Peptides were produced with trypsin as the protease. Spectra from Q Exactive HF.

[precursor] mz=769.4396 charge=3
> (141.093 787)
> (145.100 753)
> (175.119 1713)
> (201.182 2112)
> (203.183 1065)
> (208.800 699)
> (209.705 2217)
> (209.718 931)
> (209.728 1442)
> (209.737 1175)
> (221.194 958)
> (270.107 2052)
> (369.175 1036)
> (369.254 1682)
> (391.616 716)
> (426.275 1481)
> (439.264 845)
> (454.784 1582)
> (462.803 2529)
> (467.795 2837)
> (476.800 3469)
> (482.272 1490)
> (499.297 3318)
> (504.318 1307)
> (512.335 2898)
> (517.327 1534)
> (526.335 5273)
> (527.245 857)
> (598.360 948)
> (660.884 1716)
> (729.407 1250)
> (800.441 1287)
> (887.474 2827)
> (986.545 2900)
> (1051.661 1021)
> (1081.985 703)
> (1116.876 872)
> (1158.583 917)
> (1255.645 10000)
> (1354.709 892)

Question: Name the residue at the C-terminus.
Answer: R = arginine.

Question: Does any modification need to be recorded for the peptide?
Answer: Yes. What should be reported: an iTRAQ 8-plex tag on the N-terminus and an iTRAQ 8-plex tag on K1.

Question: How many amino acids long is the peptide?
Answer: A total of 17 residues.

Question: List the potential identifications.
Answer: [iTRAQ8plex]-K[iTRAQ8plex]NTVPGDVSAMVPGGIR
Reliability: firm

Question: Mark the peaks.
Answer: 1255.645 y13 | 526.335 b4 2+ | 476.800 b3 2+ | 499.297 y5 | 986.545 y10 | 467.795 b3-H2O 2+ | 887.474 y9 | 270.107 int(PGD) | 660.884 b7 2+ | 175.119 y1 | 369.254 b1 2+ | 517.327 b4-H2O 2+ | 482.272 y5-NH3 | 426.275 b2 2+ | 800.441 y8 | 729.407 y7 | 369.175 int(VPGD) | 1051.661 b4 | 598.360 y6 | 1158.583 y12 | 1354.709 y14 | 527.245 int(PGDVSA)